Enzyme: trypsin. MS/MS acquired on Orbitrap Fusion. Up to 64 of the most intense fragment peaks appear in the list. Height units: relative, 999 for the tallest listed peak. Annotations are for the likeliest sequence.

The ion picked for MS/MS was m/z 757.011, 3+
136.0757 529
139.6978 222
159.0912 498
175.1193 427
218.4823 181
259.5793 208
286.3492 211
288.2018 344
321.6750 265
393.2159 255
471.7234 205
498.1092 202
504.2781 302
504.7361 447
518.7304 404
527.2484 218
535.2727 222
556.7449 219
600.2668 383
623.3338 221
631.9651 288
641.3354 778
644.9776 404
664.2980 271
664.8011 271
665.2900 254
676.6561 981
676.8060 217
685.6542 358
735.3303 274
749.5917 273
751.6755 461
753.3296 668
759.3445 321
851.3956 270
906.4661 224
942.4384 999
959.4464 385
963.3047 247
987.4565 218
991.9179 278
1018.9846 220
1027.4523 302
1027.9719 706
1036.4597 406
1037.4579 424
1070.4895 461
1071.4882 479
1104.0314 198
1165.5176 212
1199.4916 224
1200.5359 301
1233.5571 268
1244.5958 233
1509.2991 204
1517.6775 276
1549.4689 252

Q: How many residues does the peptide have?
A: Length: 17 residues.

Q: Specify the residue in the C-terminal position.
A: It is arginine (R).

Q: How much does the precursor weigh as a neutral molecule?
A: 2268.011 Da; that is (m/z − 1.00728) times 3.

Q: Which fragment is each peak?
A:
ion	m/z
y1 +R	175.1193
y2 +L	288.2018
y4 +SE	504.2781
y5 +H	641.3354
y7 +WD	942.4384
y7^2+	471.7234
y8 +Q	1070.4895
y9 +Y	1233.5571
y15^2+	1027.4523
b6	753.3296
b8 +PW	1036.4597
b8^2+	518.7304
b9^2+ +Y	600.2668
b10^2+ +Q	664.2980
y5-18	623.3338
y8-17^2+	527.2484
b6-18	735.3303
Y immonium	136.0757
W immonium	159.0912
b10^2+ iso1	664.8011
b8 iso1	1037.4579
y8 iso1	1071.4882

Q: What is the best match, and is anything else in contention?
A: SQHERDPWYQWDHSELR
ID confidence: very strong, 99%
Other possibilities: none close